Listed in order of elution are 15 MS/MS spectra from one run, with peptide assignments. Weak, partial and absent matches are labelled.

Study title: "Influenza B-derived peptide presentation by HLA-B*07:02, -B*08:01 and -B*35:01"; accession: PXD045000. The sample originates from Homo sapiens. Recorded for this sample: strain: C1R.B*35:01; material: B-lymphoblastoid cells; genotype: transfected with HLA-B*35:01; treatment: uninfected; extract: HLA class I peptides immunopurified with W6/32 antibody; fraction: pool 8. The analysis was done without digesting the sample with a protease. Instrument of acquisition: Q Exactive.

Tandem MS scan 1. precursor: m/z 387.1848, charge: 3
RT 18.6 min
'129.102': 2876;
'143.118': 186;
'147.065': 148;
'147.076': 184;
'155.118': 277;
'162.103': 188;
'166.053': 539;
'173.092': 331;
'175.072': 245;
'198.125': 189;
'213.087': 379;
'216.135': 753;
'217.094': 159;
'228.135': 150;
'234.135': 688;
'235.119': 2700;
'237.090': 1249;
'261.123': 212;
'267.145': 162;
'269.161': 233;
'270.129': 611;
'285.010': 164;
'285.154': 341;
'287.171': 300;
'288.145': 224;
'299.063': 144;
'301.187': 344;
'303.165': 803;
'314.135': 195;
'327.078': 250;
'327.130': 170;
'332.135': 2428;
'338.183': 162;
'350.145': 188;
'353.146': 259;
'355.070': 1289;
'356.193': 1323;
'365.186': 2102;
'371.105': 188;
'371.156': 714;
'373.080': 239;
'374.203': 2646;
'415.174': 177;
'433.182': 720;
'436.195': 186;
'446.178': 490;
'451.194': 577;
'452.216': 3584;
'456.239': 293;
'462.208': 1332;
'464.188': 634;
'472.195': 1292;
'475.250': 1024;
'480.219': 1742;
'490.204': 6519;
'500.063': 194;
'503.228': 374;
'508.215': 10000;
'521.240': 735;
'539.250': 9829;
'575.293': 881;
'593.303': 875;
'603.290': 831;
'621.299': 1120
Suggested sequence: HPDTGISSKAM[Oxidation]
Probability correct: 99%
Other contenders: none
Molecular formula: C47H78N14O18S
Intensity explained: 79%
Bonds covered: 9 of 10
What each peak is:
  147.076 internal SS-CO
  166.053 y1
  173.092 y2-CH4SO
  175.072 internal SS
  198.125 internal SK-H2O
  213.087 internal PD
  216.135 internal SK
  217.094 b4-H2O++
  235.119 b2
  237.090 y2
  261.123 y5-H2O++
  269.161 internal SKA-H2O
  270.129 y5++
  285.154 internal SSK-H2O
  287.171 internal SKA
  301.187 y3-CH4SO
  303.165 internal SSK
  314.135 internal PDT
  332.135 b3-H2O
  350.145 b3
  365.186 y3
  371.156 internal PDTG
  374.203 internal SSKA
  433.182 b4-H2O
  451.194 b4
  452.216 y4
  475.250 y5-CH4SO
  480.219 a5
  490.204 b5-H2O
  503.228 y10-NH3++
  508.215 b5
  521.240 y5-H2O
  539.250 y5
  593.303 a6
  603.290 b6-H2O
  621.299 b6

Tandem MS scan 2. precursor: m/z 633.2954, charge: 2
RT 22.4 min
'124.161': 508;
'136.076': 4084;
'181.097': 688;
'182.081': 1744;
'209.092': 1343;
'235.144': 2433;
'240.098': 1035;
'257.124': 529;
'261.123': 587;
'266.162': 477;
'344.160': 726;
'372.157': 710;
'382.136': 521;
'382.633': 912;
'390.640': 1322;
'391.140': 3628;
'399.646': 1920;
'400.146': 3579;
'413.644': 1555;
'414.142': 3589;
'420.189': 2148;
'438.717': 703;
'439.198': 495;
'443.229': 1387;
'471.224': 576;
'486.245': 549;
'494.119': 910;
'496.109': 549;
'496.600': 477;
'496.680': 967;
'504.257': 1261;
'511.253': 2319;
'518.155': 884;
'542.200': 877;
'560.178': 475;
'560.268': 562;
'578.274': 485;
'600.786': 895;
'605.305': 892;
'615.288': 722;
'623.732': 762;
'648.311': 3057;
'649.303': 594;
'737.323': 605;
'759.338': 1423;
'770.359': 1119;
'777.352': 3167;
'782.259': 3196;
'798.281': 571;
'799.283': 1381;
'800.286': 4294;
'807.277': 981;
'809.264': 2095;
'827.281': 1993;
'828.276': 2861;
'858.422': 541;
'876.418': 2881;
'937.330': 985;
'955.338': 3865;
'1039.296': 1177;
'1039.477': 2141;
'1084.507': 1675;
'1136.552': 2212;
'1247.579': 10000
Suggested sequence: EPYVEHKGGSY
Probability correct: 99%
Other contenders: none
Molecular formula: C57H80N14O19
Intensity explained: 29%
Bonds covered: 7 of 10
Species: Homo sapiens
What each peak is:
  136.076 imm Y
  182.081 y1
  209.092 b2-H2O
  372.157 b3-H2O
  438.717 y8++
  471.224 b4-H2O
  511.253 y5
  560.268 y10-NH3++
  648.311 y6
  737.323 b6-H2O
  759.338 y7-H2O
  777.352 y7
  858.422 y8-H2O
  876.418 y8
  1039.477 y9
  1084.507 b10
  1136.552 y10

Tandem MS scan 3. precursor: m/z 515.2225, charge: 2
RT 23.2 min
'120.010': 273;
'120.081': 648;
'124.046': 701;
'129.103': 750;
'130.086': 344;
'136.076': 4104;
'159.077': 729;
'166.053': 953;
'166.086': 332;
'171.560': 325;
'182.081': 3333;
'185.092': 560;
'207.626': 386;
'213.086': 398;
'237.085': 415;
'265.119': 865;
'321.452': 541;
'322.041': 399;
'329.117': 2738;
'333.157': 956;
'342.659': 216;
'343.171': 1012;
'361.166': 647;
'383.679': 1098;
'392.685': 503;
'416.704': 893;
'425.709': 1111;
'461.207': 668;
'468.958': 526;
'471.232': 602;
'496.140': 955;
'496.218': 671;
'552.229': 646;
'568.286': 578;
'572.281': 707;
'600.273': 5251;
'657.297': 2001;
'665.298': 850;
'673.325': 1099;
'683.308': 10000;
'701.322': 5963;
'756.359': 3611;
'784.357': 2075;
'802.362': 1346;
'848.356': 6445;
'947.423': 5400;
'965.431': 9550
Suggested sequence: DARAGETM[Oxidation]Y
Probability correct: 99%
Other contenders: none
Molecular formula: C41H64N12O17S
Intensity explained: 54%
Bonds covered: 5 of 8
Species: Homo sapiens
What each peak is:
  136.076 imm Y
  159.077 a2
  182.081 y1
  265.119 y2-CH4SO
  329.117 y2
  343.171 b3
  471.232 b5
  552.229 y5-CH4SO
  572.281 a6
  600.273 b6
  673.325 a7
  683.308 b7-H2O
  701.322 b7
  784.357 b8-CH4SO
  848.356 b8

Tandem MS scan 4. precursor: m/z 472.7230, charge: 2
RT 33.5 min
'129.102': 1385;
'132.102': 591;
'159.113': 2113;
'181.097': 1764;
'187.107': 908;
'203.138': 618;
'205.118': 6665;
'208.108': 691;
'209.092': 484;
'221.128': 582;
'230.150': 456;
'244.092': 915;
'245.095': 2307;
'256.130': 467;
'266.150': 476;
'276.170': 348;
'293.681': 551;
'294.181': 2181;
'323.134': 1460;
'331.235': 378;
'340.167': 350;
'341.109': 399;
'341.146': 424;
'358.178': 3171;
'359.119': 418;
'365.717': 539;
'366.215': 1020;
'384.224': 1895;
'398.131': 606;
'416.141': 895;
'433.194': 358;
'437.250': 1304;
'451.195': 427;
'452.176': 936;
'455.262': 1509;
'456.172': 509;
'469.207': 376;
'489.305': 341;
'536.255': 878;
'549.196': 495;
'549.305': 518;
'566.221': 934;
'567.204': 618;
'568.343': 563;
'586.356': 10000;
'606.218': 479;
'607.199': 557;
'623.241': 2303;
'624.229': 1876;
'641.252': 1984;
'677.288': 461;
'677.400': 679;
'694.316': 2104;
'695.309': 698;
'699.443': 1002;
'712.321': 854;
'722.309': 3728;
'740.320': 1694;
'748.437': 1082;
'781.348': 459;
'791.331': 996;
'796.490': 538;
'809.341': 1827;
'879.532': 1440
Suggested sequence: PENDQGVVS
Probability correct: 80%
Other contenders: GPEGDANVSV, 5%
What each peak is for the leading candidate:
  187.107 y2-H2O
  205.118 y2
  209.092 b2-H2O
  323.134 b3-H2O
  341.109 internal END-H2O
  341.146 b3
  359.119 internal END
  384.224 internal QGVV
  456.172 b4
  566.221 b5-H2O
  567.204 b5-NH3
  623.241 b6-H2O
  624.229 b6-NH3
  641.252 b6
  712.321 a7
  722.309 b7-H2O
  740.320 b7
Probable co-eluting peptide: M[Oxidation]PLPGTKAL (2+, m/z 472.27): y1 132.102, y2 203.138, b2 245.095, y3 331.235, b3 358.178, y5 489.305, y6 586.356, y7 699.443, y8 796.490

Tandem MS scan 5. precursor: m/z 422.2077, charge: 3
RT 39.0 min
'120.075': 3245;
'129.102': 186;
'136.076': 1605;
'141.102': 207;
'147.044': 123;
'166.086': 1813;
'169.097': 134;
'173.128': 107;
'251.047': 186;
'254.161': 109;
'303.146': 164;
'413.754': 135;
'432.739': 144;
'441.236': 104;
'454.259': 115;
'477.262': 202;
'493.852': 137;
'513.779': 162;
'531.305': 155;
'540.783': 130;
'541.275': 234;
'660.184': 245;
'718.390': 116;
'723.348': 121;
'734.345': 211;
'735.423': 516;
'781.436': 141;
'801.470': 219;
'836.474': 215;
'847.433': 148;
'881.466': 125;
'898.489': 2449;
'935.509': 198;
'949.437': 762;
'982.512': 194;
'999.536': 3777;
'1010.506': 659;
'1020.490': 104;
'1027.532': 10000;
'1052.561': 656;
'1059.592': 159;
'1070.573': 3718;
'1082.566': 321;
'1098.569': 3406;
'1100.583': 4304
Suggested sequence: FPAPEEYKHF
Probability correct: 90%
Other contenders: none
Molecular formula: C62H81N13O16
Intensity explained: 11%
Bonds covered: 5 of 9
Species: Homo sapiens
What each peak is:
  136.076 imm Y
  166.086 y1
  303.146 y2
  723.348 y5
  949.437 y7
  1020.490 y8
Probable co-eluting peptide: YPRIPRDEAF (3+, m/z 421.89): y6 734.345, y7 847.433, b7 898.489, b8 1027.532, b9 1098.569, y9 1100.583

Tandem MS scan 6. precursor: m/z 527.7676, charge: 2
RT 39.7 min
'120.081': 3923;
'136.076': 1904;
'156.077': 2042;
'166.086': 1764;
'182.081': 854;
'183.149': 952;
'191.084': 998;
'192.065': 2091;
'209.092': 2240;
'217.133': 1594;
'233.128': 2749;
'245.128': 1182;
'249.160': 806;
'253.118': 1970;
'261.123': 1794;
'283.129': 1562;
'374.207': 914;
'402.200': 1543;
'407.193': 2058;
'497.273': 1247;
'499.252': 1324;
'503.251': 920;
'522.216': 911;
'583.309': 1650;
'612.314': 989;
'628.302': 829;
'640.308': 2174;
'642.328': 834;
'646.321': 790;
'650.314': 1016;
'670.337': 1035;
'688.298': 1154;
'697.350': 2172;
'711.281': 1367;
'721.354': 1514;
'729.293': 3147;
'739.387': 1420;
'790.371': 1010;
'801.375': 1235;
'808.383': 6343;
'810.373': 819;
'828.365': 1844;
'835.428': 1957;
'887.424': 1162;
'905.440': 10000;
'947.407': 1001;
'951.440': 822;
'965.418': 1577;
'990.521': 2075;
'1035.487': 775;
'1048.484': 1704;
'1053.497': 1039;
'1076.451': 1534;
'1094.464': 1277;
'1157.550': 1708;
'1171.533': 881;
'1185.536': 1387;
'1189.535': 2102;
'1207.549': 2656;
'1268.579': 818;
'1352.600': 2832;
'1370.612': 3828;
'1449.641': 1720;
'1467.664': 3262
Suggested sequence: M[Oxidation]PAEIVELH
Probability correct: 65%
Other contenders: IM[Oxidation]PPVFTSF, 5%
What each peak is for the leading candidate:
  156.077 y1
  497.273 y4
  739.387 y6

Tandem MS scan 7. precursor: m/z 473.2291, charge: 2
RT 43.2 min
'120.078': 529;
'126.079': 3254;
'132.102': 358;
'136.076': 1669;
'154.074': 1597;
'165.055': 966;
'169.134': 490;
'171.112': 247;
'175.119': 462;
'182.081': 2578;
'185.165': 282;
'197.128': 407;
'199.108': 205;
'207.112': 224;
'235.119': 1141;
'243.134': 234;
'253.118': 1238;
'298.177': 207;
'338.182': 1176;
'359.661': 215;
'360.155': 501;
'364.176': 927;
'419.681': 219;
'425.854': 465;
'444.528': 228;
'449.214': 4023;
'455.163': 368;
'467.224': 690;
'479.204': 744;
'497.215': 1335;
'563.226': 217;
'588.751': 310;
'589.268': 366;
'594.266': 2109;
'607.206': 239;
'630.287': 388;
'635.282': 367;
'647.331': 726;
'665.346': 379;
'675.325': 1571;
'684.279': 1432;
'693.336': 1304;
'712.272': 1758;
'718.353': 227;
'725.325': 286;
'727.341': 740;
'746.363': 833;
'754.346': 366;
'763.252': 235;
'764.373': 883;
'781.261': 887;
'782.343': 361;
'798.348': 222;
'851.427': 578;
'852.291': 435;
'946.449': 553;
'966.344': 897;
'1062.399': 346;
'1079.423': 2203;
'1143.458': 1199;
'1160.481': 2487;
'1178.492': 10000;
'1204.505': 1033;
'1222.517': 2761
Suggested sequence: HPFDPVAY
Probability correct: 99%
Other contenders: none
Molecular formula: C46H60N10O12
Intensity explained: 26%
Bonds covered: 5 of 7
Species: Homo sapiens
What each peak is:
  136.076 imm Y
  182.081 y1
  235.119 b2
  253.118 y2
  360.155 internal PFD
  364.176 b3-H2O
  479.204 b4-H2O
  497.215 b4
  594.266 b5
  665.346 a6
  675.325 b6-H2O
  693.336 b6
  746.363 b7-H2O
  764.373 b7

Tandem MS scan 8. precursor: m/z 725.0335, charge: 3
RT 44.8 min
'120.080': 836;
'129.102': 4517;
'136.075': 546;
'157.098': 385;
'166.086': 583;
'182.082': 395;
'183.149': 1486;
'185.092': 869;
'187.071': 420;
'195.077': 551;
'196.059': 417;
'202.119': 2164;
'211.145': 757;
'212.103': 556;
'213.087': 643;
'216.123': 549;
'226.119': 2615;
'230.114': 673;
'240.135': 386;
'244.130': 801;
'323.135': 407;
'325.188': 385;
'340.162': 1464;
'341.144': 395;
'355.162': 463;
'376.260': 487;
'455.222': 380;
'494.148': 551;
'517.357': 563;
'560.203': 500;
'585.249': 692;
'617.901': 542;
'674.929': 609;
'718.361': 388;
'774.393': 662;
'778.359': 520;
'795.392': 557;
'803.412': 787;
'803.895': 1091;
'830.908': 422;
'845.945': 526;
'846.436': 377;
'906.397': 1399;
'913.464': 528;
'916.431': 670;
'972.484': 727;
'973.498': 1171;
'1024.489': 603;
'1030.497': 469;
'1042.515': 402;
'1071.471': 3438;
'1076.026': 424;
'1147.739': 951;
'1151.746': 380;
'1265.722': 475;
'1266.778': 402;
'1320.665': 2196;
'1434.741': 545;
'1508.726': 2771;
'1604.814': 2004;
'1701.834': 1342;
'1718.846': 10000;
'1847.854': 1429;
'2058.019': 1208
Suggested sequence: LPPDGRISHEFALNGNPQNP
Probability correct: 90%
Other contenders: none
Molecular formula: C95H145N29O30
Intensity explained: 41%
Bonds covered: 8 of 19
Species: Homo sapiens
What each peak is:
  120.080 imm F
  183.149 a2
  211.145 b2
  212.103 y2-H2O
  213.087 y2-NH3
  230.114 y2
  340.162 y3-H2O
  341.144 y3-NH3
  455.222 y4
  774.393 b14++
  972.484 b18++
  1030.497 y19++
  1320.665 b12
  1604.814 b15
  1701.834 b16-NH3
  1718.846 b16
  1847.854 y17-H2O
  2058.019 b19

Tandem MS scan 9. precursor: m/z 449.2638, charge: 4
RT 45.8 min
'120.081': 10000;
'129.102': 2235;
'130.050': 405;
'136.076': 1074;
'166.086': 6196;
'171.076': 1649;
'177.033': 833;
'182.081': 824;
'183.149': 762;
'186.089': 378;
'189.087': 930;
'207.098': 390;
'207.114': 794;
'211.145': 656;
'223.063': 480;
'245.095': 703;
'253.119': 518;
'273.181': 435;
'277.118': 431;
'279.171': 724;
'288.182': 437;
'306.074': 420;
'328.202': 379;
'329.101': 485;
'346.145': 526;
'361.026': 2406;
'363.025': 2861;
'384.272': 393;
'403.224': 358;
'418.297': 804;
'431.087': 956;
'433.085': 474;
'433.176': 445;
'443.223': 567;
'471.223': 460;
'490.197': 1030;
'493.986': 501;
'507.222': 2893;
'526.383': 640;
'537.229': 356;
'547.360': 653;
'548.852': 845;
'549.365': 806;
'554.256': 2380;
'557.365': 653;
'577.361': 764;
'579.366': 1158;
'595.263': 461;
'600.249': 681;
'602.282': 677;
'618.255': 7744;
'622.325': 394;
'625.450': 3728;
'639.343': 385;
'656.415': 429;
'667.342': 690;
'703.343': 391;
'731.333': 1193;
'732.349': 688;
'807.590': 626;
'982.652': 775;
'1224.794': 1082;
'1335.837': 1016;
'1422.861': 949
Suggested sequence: VKRLKPLFNKSFEST
Probability correct: 98%
Other contenders: none
Molecular formula: C83H136N22O22
Intensity explained: 27%
Bonds covered: 8 of 14
Species: Homo sapiens
What each peak is:
  120.081 imm F
  189.087 y2-H2O
  207.098 y2
  211.145 b2-NH3
  384.272 b3
  418.297 b7++
  471.223 y8-H2O++
  526.383 internal KRLK
  548.852 b9++
  625.450 b5
  656.415 b11++
  982.652 b8
  1224.794 b10

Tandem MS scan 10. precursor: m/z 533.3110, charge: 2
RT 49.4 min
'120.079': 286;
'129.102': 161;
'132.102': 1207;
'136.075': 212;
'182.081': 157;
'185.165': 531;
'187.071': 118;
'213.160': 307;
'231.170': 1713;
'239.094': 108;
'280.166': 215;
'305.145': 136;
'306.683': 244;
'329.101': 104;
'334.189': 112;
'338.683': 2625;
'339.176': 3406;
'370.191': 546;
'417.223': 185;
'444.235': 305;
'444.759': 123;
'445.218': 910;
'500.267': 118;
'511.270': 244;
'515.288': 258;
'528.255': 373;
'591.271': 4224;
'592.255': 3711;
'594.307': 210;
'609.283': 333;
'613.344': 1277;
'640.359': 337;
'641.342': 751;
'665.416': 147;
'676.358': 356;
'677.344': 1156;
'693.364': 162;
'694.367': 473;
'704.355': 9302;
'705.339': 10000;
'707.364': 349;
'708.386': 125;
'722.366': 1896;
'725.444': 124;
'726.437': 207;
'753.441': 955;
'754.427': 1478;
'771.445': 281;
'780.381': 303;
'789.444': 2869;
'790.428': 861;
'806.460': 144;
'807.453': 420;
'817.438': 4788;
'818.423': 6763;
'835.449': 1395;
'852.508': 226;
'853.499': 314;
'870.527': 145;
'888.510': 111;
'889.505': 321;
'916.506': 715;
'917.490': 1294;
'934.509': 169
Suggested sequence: QPVHM[Oxidation]ILVL
Probability correct: 99%
Other contenders: none
Molecular formula: C49H84N12O12S
Intensity explained: 69%
Bonds covered: 4 of 8
Species: Homo sapiens
What each peak is:
  132.102 y1
  213.160 y2-H2O
  231.170 y2
  305.145 b5++
  334.189 internal PVH
  444.235 b4-H2O
  445.218 b4-NH3
  511.270 internal HM[Oxidation]IL
  591.271 b5-H2O
  592.255 b5-NH3
  594.307 internal PVHM[Oxidation]I
  609.283 b5
  694.367 a6
  704.355 b6-H2O
  705.339 b6-NH3
  722.366 b6
  807.453 a7
  817.438 b7-H2O
  818.423 b7-NH3
  835.449 b7
  916.506 b8-H2O
  917.490 b8-NH3
  934.509 b8

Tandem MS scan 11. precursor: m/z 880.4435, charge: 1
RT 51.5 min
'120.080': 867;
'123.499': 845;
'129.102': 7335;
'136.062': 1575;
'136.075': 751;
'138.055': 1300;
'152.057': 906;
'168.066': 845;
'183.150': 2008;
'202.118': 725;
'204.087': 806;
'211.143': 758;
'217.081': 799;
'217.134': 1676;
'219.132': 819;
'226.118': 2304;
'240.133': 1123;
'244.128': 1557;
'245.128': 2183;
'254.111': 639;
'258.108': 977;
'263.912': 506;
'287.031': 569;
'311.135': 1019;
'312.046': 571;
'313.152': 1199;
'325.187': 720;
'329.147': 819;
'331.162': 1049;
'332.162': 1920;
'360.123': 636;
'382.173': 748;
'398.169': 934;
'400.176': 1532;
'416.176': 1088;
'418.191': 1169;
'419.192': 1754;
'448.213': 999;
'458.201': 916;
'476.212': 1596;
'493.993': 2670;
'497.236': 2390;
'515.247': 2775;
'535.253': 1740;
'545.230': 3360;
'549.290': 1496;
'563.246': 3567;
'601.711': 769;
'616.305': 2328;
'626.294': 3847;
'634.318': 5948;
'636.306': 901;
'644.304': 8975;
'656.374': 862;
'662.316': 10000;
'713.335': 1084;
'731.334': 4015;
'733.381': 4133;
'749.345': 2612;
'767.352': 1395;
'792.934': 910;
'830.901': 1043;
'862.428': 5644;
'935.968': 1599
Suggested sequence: FPSSGSVSL
Probability correct: 99%
Other contenders: none
Molecular formula: C39H61N9O14
Intensity explained: 58%
Bonds covered: 8 of 8
Species: Homo sapiens
What each peak is:
  120.080 imm F
  217.134 a2
  219.132 y2
  226.118 internal GSV-H2O
  244.128 internal GSV
  245.128 b2
  329.147 internal PSSG
  331.162 internal SGSV
  332.162 b3
  416.176 internal PSSGS
  419.192 b4
  458.201 b5-H2O
  476.212 b5
  515.247 internal PSSGSV
  535.253 a6
  545.230 b6-H2O
  549.290 y6
  563.246 b6
  634.318 a7
  644.304 b7-H2O
  662.316 b7
  731.334 b8-H2O
  733.381 y8
  749.345 b8
  862.428 precursor-H2O

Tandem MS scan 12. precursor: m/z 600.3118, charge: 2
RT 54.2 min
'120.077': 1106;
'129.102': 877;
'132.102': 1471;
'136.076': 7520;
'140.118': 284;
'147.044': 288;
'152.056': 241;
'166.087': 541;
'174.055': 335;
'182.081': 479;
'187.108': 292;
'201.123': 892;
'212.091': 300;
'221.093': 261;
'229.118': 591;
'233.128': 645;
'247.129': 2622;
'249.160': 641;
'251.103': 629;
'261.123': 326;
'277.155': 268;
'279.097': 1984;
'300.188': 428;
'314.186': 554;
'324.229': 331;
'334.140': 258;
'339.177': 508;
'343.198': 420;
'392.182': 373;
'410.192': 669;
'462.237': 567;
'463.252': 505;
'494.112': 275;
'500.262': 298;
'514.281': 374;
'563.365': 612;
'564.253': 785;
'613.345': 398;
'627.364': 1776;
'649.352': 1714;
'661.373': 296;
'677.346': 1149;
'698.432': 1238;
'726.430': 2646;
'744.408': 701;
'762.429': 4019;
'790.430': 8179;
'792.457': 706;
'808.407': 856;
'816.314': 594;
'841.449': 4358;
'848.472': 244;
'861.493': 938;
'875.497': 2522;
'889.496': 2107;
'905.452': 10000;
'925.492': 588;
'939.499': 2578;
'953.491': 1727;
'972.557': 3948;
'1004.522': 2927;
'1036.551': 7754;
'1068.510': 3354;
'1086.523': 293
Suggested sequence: YPM[Oxidation]RILYDL
Probability correct: 99%
Other contenders: none
Molecular formula: C56H86N12O15S
Intensity explained: 70%
Bonds covered: 8 of 8
Species: Homo sapiens
What each peak is:
  132.102 y1
  136.076 imm Y
  229.118 y2-H2O
  233.128 a2
  247.129 y2
  249.160 internal LY-CO
  251.103 internal YD-CO
  261.123 b2
  277.155 internal LY
  279.097 internal YD
  339.177 b5++
  392.182 y3-H2O
  410.192 y3
  500.262 b4-CH4SO
  514.281 internal PM[Oxidation]RI
  564.253 b4
  613.345 b5-CH4SO
  627.364 internal PM[Oxidation]RIL
  649.352 a5
  677.346 b5
  726.430 b6-CH4SO
  762.429 a6
  790.430 b6
  792.457 y6
  875.497 y7-CH4SO
  889.496 b7-CH4SO
  925.492 a7
  939.499 y7
  953.491 b7
  972.557 y8-CH4SO
  1004.522 b8-CH4SO
  1036.551 y8
  1068.510 b8

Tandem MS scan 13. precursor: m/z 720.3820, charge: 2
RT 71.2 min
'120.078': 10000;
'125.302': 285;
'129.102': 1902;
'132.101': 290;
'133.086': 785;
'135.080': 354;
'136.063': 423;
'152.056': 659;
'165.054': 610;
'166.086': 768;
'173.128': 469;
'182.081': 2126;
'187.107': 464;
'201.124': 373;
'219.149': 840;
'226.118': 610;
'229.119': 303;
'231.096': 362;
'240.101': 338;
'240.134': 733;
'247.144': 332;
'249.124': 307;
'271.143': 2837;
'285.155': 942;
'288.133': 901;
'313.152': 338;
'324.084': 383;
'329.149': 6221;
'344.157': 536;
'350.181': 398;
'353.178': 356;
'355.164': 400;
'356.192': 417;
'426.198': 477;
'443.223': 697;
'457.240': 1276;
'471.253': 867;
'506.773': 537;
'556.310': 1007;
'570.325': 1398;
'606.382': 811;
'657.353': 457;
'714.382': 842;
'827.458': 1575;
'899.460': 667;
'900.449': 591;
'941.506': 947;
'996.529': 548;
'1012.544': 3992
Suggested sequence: LSQQLSGINAVFY
Probability correct: 99%
Other contenders: none
Molecular formula: C66H102N16O20
Intensity explained: 42%
Bonds covered: 10 of 12
What each peak is:
  173.128 a2
  182.081 y1
  201.124 b2
  219.149 internal VF-CO
  247.144 internal VF
  285.155 internal GIN
  329.149 y2
  344.157 internal SQQ
  356.192 internal GINA
  457.240 b4
  570.325 b5
  657.353 b6
  714.382 b7
  827.458 b8
  941.506 b9
  1012.544 b10

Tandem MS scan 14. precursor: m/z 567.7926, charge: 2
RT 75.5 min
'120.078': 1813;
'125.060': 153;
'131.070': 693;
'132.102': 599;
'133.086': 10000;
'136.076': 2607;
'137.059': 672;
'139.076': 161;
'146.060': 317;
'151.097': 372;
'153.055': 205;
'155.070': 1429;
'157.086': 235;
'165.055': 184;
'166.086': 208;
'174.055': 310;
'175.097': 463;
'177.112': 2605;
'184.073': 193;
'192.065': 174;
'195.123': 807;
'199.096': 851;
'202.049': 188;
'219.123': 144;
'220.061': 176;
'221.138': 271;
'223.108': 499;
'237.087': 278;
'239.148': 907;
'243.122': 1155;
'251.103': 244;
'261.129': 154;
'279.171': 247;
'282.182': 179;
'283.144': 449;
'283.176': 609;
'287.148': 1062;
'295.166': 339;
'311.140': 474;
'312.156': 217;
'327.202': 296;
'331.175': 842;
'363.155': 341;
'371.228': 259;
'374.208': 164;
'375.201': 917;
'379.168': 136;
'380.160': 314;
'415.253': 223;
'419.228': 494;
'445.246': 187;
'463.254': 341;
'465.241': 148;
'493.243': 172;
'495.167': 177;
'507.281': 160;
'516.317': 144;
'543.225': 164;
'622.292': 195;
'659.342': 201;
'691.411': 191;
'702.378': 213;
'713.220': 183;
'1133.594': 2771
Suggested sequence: FYIESISYL
Probability correct: 90%
Other contenders: none
Molecular formula: C56H79N9O16
Intensity explained: 11%
Bonds covered: 3 of 8
Species: Homo sapiens
What each peak is:
  132.102 y1
  136.076 imm Y
  283.144 a2
  295.166 y2
  311.140 b2
  622.292 b5-H2O

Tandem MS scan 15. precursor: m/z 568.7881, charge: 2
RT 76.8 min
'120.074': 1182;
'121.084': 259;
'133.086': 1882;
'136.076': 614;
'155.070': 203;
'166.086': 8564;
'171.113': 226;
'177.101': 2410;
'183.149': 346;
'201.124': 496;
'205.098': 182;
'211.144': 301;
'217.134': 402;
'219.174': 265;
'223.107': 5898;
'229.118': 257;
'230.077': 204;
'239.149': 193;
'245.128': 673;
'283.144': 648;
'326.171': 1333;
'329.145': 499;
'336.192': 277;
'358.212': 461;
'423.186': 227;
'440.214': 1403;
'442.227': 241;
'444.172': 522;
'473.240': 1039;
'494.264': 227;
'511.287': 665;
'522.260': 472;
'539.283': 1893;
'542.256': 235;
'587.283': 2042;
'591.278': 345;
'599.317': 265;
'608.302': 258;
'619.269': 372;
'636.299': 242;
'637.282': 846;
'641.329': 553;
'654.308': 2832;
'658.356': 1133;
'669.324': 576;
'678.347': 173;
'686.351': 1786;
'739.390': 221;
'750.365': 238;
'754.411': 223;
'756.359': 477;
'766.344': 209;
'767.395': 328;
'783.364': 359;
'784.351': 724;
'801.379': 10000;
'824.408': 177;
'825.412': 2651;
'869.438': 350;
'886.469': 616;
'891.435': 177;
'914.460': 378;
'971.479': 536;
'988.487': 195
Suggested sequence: FPLDNVDIGF
Probability correct: 99%
Other contenders: none
Molecular formula: C54H77N11O16
Intensity explained: 72%
Bonds covered: 8 of 9
Species: Homo sapiens
What each peak is:
  166.086 y1
  171.113 internal IG
  183.149 internal PL-CO
  201.124 internal LD-CO
  205.098 y2-H2O
  211.144 internal PL
  217.134 a2
  223.107 y2
  229.118 internal LD
  230.077 internal DN
  245.128 b2
  326.171 internal PLD
  329.145 internal DNV
  336.192 y3
  358.212 b3
  440.214 internal PLDN
  442.227 internal LDNV
  444.172 internal DNVD
  473.240 b4
  539.283 internal PLDNV
  587.283 b5
  654.308 internal PLDNVD
  658.356 a6
  669.324 b6-NH3
  686.351 b6
  783.364 b7-H2O
  784.351 b7-NH3
  801.379 b7
  886.469 a8
  914.460 b8
  971.479 b9